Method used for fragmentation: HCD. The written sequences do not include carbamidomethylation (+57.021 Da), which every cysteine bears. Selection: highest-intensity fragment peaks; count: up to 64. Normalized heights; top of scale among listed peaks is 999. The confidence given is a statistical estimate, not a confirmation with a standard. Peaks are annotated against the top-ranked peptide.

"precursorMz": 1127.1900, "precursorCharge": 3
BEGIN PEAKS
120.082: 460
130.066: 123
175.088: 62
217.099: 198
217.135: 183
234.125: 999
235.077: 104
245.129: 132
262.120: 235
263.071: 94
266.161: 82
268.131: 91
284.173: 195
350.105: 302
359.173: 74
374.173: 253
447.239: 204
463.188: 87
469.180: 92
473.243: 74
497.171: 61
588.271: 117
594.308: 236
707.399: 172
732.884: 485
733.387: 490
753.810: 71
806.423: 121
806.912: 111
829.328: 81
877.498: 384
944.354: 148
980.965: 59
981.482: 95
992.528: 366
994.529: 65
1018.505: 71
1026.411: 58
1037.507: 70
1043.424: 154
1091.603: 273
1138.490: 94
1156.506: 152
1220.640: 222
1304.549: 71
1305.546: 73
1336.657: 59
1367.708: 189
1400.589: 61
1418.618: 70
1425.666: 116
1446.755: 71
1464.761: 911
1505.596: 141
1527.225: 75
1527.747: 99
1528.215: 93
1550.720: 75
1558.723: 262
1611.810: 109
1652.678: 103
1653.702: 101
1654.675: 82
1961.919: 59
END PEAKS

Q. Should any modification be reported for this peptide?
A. The answer is yes: oxidation on M14.

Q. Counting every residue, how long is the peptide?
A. 28 residues long.

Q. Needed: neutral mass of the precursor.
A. Computed: 3378.548 Da. Method: (m/z − 1.00728) × 3.

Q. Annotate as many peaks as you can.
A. y12 = 1464.76; y12²⁺ M+1 = 733.39; y12²⁺ = 732.88; Imm-F = 120.08; y7 = 877.50; y8 = 992.53; internal-SM(+15.99)D = 350.11; y9 = 1091.60; internal-PFE = 374.17; y4 = 594.31; y10 = 1220.64; y3 = 447.24; y2 = 284.17; y11 = 1367.71; a2 = 217.14; y5 = 707.40; b2 = 245.13; y13²⁺ = 806.42; internal-PFEVD = 588.27; y13 = 1611.81; internal-SM(+15.99) = 235.08; b14 = 1653.70; internal-M(+15.99)D = 263.07; internal-LSM(+15.99)D = 463.19; y2-H2O = 266.16; internal-PFEV = 473.24; y12-H2O = 1446.76; y17²⁺ = 1037.51; internal-SM(+15.99)DF = 497.17; y16²⁺ = 980.97

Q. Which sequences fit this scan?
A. FPCTPESLCDVLSM(+15.99)DFPFEVDGLLFYHK, probability 99%